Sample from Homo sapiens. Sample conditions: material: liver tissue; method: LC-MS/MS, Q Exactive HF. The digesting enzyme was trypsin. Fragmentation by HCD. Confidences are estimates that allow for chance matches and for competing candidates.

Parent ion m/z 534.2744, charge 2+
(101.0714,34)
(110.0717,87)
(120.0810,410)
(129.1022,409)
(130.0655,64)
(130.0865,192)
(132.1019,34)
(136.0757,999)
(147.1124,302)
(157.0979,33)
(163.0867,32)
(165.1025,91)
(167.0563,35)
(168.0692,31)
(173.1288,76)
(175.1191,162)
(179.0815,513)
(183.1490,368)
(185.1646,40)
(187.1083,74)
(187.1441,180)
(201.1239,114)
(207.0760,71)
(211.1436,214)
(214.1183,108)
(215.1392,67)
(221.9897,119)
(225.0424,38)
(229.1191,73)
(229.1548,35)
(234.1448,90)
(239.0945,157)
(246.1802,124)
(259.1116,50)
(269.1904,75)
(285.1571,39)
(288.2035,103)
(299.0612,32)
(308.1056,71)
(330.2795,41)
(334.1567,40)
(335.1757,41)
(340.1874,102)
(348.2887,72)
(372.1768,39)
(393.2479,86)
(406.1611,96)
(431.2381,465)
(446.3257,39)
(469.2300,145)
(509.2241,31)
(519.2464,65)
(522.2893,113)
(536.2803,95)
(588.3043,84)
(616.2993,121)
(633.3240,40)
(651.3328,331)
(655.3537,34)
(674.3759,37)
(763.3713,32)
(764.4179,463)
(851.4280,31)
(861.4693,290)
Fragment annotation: {"147.1124": "y1", "246.1802": "y2", "393.2479": "y3", "522.2893": "y4", "651.3328": "y5", "764.4179": "y6", "861.4693": "y7", "431.2381": "y7^2", "207.0760": "b1", "129.1022": "y1-18", "130.0865": "y1-17", "229.1548": "y2-17", "633.3240": "y5-18", "179.0815": "a1", "183.1490": "int PL-28", "211.1436": "int PL", "340.1874": "int PLE", "372.1768": "int LEE", "406.1611": "int EEF", "469.2300": "int PLEE", "519.2464": "int LEEF", "616.2993": "int PLEEF", "120.0810": "imm(F)", "136.0757": "imm(Y)"}
Match: (+43.01)-YPLEEFVK, 99%
Modified residues: carbamylation on the N-terminus | Theoretical neutral mass: 1066.5335 Da | Explained intensity: 69% | Backbone bonds with an ion: 7 of 7 | Protein: 4-aminobutyrate aminotransferase, mitochondrial (ABAT, P80404) | Residues: 253-260 | Precursor neutral mass: 1066.534 Da | Order taken from the database: none